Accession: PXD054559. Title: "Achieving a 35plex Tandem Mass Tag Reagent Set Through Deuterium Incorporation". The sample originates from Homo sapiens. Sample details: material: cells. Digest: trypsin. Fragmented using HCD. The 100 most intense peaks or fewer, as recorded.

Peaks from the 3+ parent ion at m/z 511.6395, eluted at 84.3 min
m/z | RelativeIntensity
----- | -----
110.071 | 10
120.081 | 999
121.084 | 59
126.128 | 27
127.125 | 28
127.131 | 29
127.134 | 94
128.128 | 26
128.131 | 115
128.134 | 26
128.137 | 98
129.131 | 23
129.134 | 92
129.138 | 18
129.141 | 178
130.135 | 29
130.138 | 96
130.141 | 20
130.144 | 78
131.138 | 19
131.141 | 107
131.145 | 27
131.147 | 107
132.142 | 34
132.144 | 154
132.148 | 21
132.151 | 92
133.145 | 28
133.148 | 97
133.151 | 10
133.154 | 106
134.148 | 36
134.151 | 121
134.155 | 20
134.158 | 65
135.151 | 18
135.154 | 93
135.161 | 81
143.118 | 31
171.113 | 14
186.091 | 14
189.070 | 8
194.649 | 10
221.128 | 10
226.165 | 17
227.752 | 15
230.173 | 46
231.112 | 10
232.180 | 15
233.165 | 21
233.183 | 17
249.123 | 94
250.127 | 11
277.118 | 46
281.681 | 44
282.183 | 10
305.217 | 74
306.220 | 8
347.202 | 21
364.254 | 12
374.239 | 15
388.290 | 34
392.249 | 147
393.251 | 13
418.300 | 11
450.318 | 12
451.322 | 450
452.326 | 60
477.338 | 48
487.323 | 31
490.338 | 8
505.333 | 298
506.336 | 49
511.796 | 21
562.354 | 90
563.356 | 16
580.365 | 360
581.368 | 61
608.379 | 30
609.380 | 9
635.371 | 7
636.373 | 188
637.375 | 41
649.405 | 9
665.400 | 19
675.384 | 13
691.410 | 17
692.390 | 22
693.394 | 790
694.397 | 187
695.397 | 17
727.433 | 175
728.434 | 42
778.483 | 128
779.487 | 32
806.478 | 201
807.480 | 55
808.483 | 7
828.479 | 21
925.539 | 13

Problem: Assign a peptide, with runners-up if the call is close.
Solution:
1. [TMTpro]-SLGMIFEK[TMTpro]	0.99

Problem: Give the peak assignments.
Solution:
imm(F): 120.081
imm(F) 13C: 121.084
reporter ion: 126.128
reporter ion: 127.125
reporter ion: 127.131
reporter ion: 127.134
reporter ion: 128.128
reporter ion: 128.131
reporter ion: 128.134
reporter ion: 128.137
reporter ion: 129.131
reporter ion: 129.134
reporter ion: 129.138
reporter ion: 129.141
reporter ion: 130.135
reporter ion: 130.138
reporter ion: 130.141
reporter ion: 130.144
reporter ion: 131.138
reporter ion: 131.141
reporter ion: 131.145
reporter ion: 131.147
reporter ion: 132.142
reporter ion: 132.144
reporter ion: 132.148
reporter ion: 132.151
reporter ion: 133.145
reporter ion: 133.148
reporter ion: 133.151
reporter ion: 133.154
reporter ion: 134.148
reporter ion: 134.151
reporter ion: 134.155
reporter ion: 134.158
reporter ion: 135.151
reporter ion: 135.154
reporter ion: 135.161
internal LG-28: 143.118
internal LG: 171.113
internal GM: 189.070
y(1)^2: 226.165
internal FE-28: 249.123
internal FE-28 13C: 250.127
internal FE: 277.118
y(2)-18^2: 281.681
y(2)-18^2 13C: 282.183
cleaved tag: 305.217
cleaved tag 13C: 306.220
a(1): 364.254
b(1): 392.249
b(1) 13C: 393.251
y(1): 451.322
y(1) 13C: 452.326
a(2): 477.338
b(2)-18: 487.323
b(2): 505.333
b(2) 13C: 506.336
b(3): 562.354
b(3) 13C: 563.356
y(2): 580.365
y(2) 13C: 581.368
a(4): 665.400
b(4)-18: 675.384
b(4): 693.394
b(4) 13C: 694.397
b(4) 13C2: 695.397
y(3): 727.433
y(3) 13C: 728.434
a(5): 778.483
a(5) 13C: 779.487
b(5): 806.478
b(5) 13C: 807.480
b(5) 13C2: 808.483

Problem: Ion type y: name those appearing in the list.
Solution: y1, y2 and y3.

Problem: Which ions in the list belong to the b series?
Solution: b1, b2, b3, b4 and b5.

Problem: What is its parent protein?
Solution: Ornithine transcarbamylase, mitochondrial (OTC, P00480), residues 81 to 88.

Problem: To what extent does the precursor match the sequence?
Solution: Compared with the calculated m/z (511.6383), the error amounts to +2.4 ppm.